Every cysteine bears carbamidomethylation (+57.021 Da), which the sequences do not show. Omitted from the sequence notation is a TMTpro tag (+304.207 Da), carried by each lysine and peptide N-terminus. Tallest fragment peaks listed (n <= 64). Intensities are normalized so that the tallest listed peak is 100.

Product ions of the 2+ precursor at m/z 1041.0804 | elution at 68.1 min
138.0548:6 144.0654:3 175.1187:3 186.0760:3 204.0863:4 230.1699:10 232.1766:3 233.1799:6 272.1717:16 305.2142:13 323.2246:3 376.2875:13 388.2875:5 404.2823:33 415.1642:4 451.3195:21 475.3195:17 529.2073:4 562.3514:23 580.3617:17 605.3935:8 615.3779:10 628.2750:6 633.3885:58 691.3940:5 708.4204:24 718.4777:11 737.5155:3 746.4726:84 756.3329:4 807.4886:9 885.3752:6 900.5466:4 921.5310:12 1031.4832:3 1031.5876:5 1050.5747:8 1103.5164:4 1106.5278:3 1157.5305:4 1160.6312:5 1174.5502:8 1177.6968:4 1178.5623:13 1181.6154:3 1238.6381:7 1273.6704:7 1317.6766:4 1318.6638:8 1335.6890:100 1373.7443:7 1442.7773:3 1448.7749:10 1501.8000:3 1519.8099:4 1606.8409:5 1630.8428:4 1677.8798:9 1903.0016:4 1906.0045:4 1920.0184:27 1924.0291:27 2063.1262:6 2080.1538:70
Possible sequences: {"VASALPGMENVQEK": 0.99}
Modified residues: only the fixed ones; Chemical formula: C78[13C]14H155N19[15N]4O28S; Monoisotopic mass: 2080.1484 Da; Mass error: -1.0 ppm; Explained intensity: 68%
Assigned peaks: 305.2142 -> whole tag, 376.2875 -> a1, 404.2823 -> b1, 415.1642 -> int(PGME), 451.3195 -> y1, 475.3195 -> b2, 529.2073 -> int(PGMEN), 562.3514 -> b3, 580.3617 -> y2, 605.3935 -> a4, 615.3779 -> b4-H2O, 628.2750 -> int(PGMENV), 633.3885 -> b4, 691.3940 -> y3-NH3, 708.4204 -> y3, 718.4777 -> a5, 746.4726 -> b5, 807.4886 -> y4, 900.5466 -> b7, 921.5310 -> y5, 1031.5876 -> b8, 1050.5747 -> y6, 1160.6312 -> b9, 1181.6154 -> y7, 1238.6381 -> y8, 1317.6766 -> y9-H2O, 1318.6638 -> y9-NH3, 1335.6890 -> y9, 1373.7443 -> b11, 1448.7749 -> y10, 1501.8000 -> b12, 1519.8099 -> y11, 1606.8409 -> y12, 1630.8428 -> b13, 1677.8798 -> y13

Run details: The sample derives from Rattus norvegicus. Recorded for this sample: material: hippocampus; time: aged (70 weeks old at start); tmt mix: ethanol gavage and water gavage rats; fraction: 17. Digest: trypsin. Measured on Q Exactive HF.